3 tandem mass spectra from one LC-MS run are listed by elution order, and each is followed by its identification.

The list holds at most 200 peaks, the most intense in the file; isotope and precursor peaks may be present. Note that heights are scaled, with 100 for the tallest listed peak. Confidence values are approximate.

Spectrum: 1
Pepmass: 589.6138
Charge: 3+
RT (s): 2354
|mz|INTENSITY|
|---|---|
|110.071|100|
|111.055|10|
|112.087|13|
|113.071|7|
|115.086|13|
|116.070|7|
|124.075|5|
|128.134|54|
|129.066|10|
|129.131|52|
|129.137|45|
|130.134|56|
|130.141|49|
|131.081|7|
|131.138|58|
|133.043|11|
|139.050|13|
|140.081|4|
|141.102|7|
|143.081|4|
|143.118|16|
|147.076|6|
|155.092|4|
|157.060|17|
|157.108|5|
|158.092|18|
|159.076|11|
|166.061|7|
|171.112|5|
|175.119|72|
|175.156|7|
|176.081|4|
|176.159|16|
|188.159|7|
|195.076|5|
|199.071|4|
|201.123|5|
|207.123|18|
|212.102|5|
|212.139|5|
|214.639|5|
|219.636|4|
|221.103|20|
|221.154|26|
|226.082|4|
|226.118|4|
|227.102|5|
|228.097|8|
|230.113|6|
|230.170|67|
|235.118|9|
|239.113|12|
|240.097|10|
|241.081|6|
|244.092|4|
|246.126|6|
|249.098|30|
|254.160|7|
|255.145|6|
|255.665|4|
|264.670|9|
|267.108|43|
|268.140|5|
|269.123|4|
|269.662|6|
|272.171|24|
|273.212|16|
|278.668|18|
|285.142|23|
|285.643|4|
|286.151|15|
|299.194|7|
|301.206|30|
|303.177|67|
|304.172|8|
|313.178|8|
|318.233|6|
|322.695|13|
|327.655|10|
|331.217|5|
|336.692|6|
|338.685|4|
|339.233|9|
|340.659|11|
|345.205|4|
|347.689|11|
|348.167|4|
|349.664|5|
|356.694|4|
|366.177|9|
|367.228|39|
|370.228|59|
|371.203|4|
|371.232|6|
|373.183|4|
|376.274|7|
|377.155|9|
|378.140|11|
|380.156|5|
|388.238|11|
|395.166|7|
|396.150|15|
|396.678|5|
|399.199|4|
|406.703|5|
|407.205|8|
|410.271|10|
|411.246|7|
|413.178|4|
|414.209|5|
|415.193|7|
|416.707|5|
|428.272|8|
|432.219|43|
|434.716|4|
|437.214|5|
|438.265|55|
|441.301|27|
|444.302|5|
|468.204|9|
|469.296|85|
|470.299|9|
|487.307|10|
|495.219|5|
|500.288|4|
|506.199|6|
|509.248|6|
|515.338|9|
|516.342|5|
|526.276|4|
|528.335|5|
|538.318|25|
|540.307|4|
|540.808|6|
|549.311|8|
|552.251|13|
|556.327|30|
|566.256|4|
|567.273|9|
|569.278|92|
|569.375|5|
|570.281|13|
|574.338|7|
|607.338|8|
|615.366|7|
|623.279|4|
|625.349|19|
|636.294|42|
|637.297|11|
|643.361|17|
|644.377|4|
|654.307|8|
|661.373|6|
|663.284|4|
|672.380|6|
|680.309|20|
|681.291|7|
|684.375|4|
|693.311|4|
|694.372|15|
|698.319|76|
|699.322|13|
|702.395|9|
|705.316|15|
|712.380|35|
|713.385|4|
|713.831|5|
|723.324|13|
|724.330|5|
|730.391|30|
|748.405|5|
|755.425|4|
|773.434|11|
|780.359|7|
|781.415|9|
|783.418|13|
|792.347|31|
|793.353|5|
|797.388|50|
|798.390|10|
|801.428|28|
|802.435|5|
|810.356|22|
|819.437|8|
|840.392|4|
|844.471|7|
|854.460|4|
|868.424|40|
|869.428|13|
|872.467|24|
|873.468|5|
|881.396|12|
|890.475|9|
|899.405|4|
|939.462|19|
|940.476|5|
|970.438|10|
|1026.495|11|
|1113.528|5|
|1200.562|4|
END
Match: [TMT6plex]-AS[Phospho]VSSSAAVEHEQR (confidence 0.99)
Mods: a TMT 6/10/11-plex tag on the N-terminus and phosphorylation on S2
Chemical formula: C66[13C]4H117N21[15N]O29P
Precursor neutral mass: 1765.820 Da
Explained peaks:
m/z 110.071: immonium H
m/z 112.087: immonium R-NH3
m/z 115.086: AA-CO internal
m/z 128.134: reporter ion
m/z 129.131: reporter ion
m/z 129.137: reporter ion
m/z 130.134: reporter ion
m/z 130.141: reporter ion
m/z 131.081: SA-CO internal
m/z 131.138: reporter ion
m/z 143.081: AA internal
m/z 143.118: AV-CO internal
m/z 157.108: y1-H2O
m/z 158.092: y1-NH3
m/z 159.076: SA internal
m/z 171.112: AV internal
m/z 175.119: y1
m/z 212.102: SAA-H2O internal
m/z 230.113: SAA internal
m/z 230.170: cleaved tag
m/z 239.113: EH-CO internal
m/z 249.098: EH-H2O internal
m/z 267.108: EH internal
m/z 273.212: a1
m/z 285.142: y4++
m/z 285.643: y4++ iso1
m/z 286.151: y2-NH3
m/z 301.206: b1
m/z 303.177: y2
m/z 340.659: y5-H2O++
m/z 348.167: VEH-H2O internal
m/z 349.664: y5++
m/z 366.177: VEH internal
m/z 370.228: b2-H3PO4
m/z 371.232: b2-H3PO4 iso1
m/z 377.155: HEQ-H2O internal
m/z 378.140: EHE-H2O internal
m/z 395.166: HEQ internal
m/z 396.150: EHE internal
m/z 399.199: y6++
m/z 414.209: y3-H2O
m/z 415.193: y3-NH3
m/z 432.219: y3
m/z 434.716: y7++
m/z 437.214: AVEH internal
m/z 468.204: b2
m/z 469.296: b3-H3PO4
m/z 470.299: b3-H3PO4 iso1
m/z 495.219: VEHE internal
m/z 552.251: y4-NH3
m/z 556.327: b4-H3PO4
m/z 567.273: b3
m/z 569.278: y4
m/z 570.281: y4 iso1
m/z 636.294: b4-H2O
m/z 637.297: b4-H2O iso1
m/z 643.361: b5-H3PO4
m/z 654.307: b4
m/z 680.309: y5-H2O
m/z 681.291: y5-NH3
m/z 698.319: y5
m/z 699.322: y5 iso1
m/z 723.324: b5-H2O
m/z 724.330: b5-H2O iso1
m/z 730.391: b6-H3PO4
m/z 780.359: y6-NH3
m/z 797.388: y6
m/z 798.390: y6 iso1
m/z 801.428: b7-H3PO4
m/z 802.435: b7-H3PO4 iso1
m/z 810.356: b6-H2O
m/z 868.424: y7
m/z 869.428: y7 iso1
m/z 872.467: b8-H3PO4
m/z 873.468: b8-H3PO4 iso1
m/z 881.396: b7-H2O
m/z 899.405: b7
m/z 939.462: y8
m/z 970.438: b8
m/z 1026.495: y9
m/z 1113.528: y10
m/z 1200.562: y11

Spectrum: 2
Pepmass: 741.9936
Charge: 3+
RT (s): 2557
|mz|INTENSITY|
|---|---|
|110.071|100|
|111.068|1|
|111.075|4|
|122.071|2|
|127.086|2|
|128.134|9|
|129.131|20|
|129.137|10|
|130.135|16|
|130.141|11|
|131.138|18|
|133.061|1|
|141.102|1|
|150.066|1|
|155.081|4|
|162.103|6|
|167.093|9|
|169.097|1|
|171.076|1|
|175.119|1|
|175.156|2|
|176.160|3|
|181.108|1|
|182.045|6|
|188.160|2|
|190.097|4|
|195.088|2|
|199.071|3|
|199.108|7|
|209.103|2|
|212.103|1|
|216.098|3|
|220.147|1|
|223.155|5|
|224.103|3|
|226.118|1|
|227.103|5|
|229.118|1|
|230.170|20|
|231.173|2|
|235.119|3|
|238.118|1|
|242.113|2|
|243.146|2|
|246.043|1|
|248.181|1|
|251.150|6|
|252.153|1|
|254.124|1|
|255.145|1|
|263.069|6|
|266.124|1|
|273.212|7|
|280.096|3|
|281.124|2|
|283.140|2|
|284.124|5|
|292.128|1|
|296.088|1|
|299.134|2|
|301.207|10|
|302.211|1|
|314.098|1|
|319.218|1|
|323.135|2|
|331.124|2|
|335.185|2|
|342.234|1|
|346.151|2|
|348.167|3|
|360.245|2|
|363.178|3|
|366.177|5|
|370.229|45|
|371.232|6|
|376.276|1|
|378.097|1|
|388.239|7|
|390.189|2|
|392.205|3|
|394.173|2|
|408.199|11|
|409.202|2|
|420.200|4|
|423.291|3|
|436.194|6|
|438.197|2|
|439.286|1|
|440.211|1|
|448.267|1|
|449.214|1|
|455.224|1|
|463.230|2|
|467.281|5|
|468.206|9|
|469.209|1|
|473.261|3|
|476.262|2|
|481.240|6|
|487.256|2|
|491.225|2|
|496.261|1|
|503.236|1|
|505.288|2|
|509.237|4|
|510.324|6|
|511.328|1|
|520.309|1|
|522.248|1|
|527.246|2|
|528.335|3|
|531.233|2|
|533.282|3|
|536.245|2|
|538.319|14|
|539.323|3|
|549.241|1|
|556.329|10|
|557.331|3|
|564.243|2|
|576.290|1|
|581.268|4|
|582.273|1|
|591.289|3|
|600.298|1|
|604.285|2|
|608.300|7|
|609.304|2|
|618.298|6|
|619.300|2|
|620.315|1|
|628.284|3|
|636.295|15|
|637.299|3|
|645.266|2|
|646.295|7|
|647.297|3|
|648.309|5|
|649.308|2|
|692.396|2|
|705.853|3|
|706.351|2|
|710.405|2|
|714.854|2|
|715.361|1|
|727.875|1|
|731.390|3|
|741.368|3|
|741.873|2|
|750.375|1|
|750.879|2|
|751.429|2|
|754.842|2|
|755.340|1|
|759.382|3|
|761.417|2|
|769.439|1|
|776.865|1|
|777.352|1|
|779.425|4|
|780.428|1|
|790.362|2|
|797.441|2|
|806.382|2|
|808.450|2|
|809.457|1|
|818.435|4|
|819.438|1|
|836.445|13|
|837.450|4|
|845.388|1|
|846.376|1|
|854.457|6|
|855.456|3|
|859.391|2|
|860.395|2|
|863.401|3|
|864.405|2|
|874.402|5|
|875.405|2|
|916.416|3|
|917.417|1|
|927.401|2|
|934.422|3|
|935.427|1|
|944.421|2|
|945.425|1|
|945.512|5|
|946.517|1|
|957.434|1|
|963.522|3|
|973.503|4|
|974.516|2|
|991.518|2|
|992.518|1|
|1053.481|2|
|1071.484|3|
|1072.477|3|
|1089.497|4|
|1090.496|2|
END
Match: [TMT6plex]-AS[Phospho]PAPGSGHPEGPGAHLDM[Oxidation]N (confidence 0.99)
Mods: a TMT 6/10/11-plex tag on the N-terminus, phosphorylation on S2 and oxidation on M19
Chemical formula: C87[13C]4H140N26[15N]O34PS
Precursor neutral mass: 2222.959 Da
Explained peaks:
m/z 110.071: immonium H
m/z 111.075: immonium H iso1
m/z 127.086: PG-CO internal
m/z 128.134: reporter ion
m/z 129.131: reporter ion
m/z 129.137: reporter ion
m/z 130.135: reporter ion
m/z 130.141: reporter ion
m/z 131.138: reporter ion
m/z 133.061: y1
m/z 141.102: PA-CO internal
m/z 155.081: PG internal
m/z 167.093: GH-CO internal
m/z 169.097: PA internal
m/z 181.108: AH-CO internal
m/z 195.088: GH internal
m/z 199.108: PE-CO internal
m/z 209.103: AH internal
m/z 212.103: GPG internal
m/z 216.098: y2-CH4SO
m/z 223.155: HL-CO internal
m/z 224.103: PGS-H2O internal
m/z 226.118: APG internal
m/z 227.103: PE internal
m/z 229.118: LD internal
m/z 230.170: cleaved tag
m/z 231.173: cleaved tag iso1
m/z 235.119: HP internal
m/z 242.113: PGS internal
m/z 251.150: HL internal
m/z 252.153: HL internal iso1
m/z 263.069: y2-NH3
m/z 266.124: GAH internal
m/z 273.212: a1
m/z 280.096: y2
m/z 283.140: GPGA internal
m/z 284.124: PEG internal
m/z 299.134: PGSG internal
m/z 301.207: b1
m/z 302.211: b1 iso1
m/z 323.135: y5++
m/z 331.124: y3-CH4SO
m/z 363.178: PGAH internal
m/z 366.177: HLD internal
m/z 370.229: b2-H3PO4
m/z 371.232: b2-H3PO4 iso1
m/z 378.097: y3-NH3
m/z 436.194: PGSGH internal
m/z 438.197: PEGPG internal
m/z 440.211: a2
m/z 467.281: b3-H3PO4
m/z 468.206: b2
m/z 469.209: b2 iso1
m/z 476.262: PGAHL internal
m/z 487.256: b9-H3PO4++
m/z 509.237: PEGPGA internal
m/z 536.245: b9++
m/z 538.319: b4-H3PO4
m/z 539.323: b4-H3PO4 iso1
m/z 581.268: y5-CH4SO
m/z 582.273: y5-CH4SO iso1
m/z 591.289: PGAHLD internal
m/z 600.298: b11-H3PO4++
m/z 608.300: a4
m/z 609.304: a4 iso1
m/z 636.295: b4
m/z 637.299: b4 iso1
m/z 645.266: y5
m/z 692.396: b6-H3PO4
m/z 705.853: b14-H3PO4++
m/z 706.351: b14-H3PO4++ iso1
m/z 754.842: b14++
m/z 755.340: b14++ iso1
m/z 779.425: b7-H3PO4
m/z 780.428: b7-H3PO4 iso1
m/z 790.362: b6
m/z 806.382: y8-CH4SO
m/z 836.445: b8-H3PO4
m/z 837.450: b8-H3PO4 iso1
m/z 859.391: b7-H2O
m/z 860.395: b7-H2O iso1
m/z 863.401: y9-CH4SO
m/z 864.405: y9-CH4SO iso1
m/z 916.416: b8-H2O
m/z 917.417: b8-H2O iso1
m/z 927.401: y9
m/z 934.422: b8
m/z 935.427: b8 iso1
m/z 973.503: b9-H3PO4
m/z 1071.484: b9
m/z 1089.497: y11-CH4SO
m/z 1090.496: y11-CH4SO iso1

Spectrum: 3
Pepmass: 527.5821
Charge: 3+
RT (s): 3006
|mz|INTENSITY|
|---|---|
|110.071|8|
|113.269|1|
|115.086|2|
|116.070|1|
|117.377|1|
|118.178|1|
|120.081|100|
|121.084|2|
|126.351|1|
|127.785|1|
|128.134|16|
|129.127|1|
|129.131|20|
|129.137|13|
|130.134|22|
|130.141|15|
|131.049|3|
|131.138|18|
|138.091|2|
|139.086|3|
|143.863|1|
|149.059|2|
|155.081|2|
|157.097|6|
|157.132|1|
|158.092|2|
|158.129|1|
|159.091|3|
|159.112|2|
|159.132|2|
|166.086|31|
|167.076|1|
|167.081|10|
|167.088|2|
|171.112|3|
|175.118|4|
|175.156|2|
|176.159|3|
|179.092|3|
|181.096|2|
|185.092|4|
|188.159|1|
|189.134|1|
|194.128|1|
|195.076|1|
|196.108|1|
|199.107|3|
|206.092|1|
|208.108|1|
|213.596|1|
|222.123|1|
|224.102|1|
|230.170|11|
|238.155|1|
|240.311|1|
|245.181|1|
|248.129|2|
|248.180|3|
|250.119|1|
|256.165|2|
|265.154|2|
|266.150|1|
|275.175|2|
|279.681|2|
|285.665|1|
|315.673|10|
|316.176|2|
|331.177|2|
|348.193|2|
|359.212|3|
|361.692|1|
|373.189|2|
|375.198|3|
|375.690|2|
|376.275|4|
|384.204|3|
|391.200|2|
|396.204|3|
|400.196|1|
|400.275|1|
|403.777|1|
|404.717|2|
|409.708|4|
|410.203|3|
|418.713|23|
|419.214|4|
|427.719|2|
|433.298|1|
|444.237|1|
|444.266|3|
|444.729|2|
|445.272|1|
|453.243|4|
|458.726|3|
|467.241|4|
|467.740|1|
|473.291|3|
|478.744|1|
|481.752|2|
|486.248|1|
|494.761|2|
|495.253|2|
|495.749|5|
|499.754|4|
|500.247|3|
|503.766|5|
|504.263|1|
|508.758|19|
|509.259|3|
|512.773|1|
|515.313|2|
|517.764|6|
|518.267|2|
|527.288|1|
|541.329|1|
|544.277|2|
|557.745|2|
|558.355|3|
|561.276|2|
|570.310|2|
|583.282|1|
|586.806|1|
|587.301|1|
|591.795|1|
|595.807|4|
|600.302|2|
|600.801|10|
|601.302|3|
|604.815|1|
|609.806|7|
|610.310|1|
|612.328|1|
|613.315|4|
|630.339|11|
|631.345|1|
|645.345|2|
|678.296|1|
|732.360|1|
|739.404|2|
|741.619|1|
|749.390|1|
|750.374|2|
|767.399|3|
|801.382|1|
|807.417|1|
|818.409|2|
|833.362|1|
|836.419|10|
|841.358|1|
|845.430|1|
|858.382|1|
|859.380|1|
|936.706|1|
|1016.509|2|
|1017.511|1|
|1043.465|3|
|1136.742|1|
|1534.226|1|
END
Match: [TMT6plex]-ERDHS[Phospho]PTPSVF (confidence 0.98)
Mods: a TMT 6/10/11-plex tag on the N-terminus and phosphorylation on S5
Chemical formula: C63[13C]4H103N17[15N]O24P
Precursor neutral mass: 1579.724 Da
Explained peaks:
m/z 110.071: immonium H
m/z 120.081: immonium F
m/z 121.084: immonium F iso1
m/z 128.134: reporter ion
m/z 129.127: reporter ion
m/z 129.131: reporter ion
m/z 129.137: reporter ion
m/z 130.134: reporter ion
m/z 130.141: reporter ion
m/z 131.138: reporter ion
m/z 157.097: PS-CO internal
m/z 166.086: y1
m/z 167.081: PS-H2O internal
m/z 167.088: y1 iso1
m/z 171.112: PT-CO internal
m/z 181.096: PT-H2O internal
m/z 185.092: PS internal
m/z 199.107: PT internal
m/z 230.170: cleaved tag
m/z 265.154: y2
m/z 315.673: b3++
m/z 316.176: b3++ iso1
m/z 359.212: b1
m/z 375.198: b4-H2O++
m/z 375.690: b4-NH3++
m/z 384.204: b4++
m/z 418.713: b5-H3PO4++
m/z 419.214: b5-H3PO4++ iso1
m/z 467.241: b6-H3PO4++
m/z 467.740: b6-H3PO4++ iso1
m/z 515.313: b2
m/z 517.764: b7-H3PO4++
m/z 518.267: b7-H3PO4++ iso1
m/z 557.745: b7-H2O++
m/z 609.806: b9-H3PO4++
m/z 610.310: b9-H3PO4++ iso1
m/z 612.328: b3-H2O
m/z 613.315: b3-NH3
m/z 630.339: b3
m/z 631.345: b3 iso1
m/z 739.404: a4
m/z 749.390: b4-H2O
m/z 750.374: b4-NH3
m/z 767.399: b4
m/z 836.419: b5-H3PO4

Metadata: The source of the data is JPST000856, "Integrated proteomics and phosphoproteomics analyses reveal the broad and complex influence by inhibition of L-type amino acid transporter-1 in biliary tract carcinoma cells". The origin of the sample is Homo sapiens. Experimental condition: strain: KKU-100; material: biliary tract cancer cells; extract: IMAC phosphopeptide enrichment. Peptides were produced with trypsin as the protease. Instrument: Q Exactive.